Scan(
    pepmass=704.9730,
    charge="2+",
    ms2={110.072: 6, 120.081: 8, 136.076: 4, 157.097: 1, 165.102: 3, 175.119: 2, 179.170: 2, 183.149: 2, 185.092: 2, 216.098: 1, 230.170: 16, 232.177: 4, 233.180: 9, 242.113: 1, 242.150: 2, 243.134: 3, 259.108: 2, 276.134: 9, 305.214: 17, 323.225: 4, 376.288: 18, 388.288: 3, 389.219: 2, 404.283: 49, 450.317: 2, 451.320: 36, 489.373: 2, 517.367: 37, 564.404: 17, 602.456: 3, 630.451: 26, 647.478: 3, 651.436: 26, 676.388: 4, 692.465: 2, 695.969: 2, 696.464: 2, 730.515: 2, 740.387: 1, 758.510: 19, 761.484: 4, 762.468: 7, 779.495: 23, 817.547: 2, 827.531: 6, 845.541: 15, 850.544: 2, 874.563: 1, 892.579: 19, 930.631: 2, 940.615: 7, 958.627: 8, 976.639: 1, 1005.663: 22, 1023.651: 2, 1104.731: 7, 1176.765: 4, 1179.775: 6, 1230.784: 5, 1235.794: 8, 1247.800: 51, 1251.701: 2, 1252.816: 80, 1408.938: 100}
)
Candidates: {"(tmtpro)-VLIQSLK(tmtpro)": "60%", "(tmtpro)-VLLQSLK(tmtpro)": "35%"}
Measured neutral mass: 1407.931 Da
Identified fragments under the best match:
mz,ion
216.098,int(QS)
242.150,int(IQ)
305.214,cleaved tag
376.288,a1
404.283,b1
451.320,y1
489.373,a2
517.367,b2
564.404,y2
602.456,a3
630.451,b3
651.436,y3
695.969,p-H2O++
696.464,p-NH3++
730.515,a4
758.510,b4
761.484,y4-H2O
762.468,y4-NH3
779.495,y4
817.547,a5
827.531,b5-H2O
845.541,b5
874.563,y5-H2O
892.579,y5
930.631,a6
940.615,b6-H2O
958.627,b6
1005.663,y6
1408.938,p

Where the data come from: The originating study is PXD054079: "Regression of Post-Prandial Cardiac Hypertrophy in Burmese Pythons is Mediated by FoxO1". organism=Python bivittatus. Experimental condition: material: heart ventricle tissue; mixed: pooled feeding timepoints (TMT multiplex). Digestion of the proteins employed trypsin. Spectra were acquired on Q Exactive HF-X. Fragment m/z values are singly charged equivalents where a charge could be assigned, and as recorded otherwise.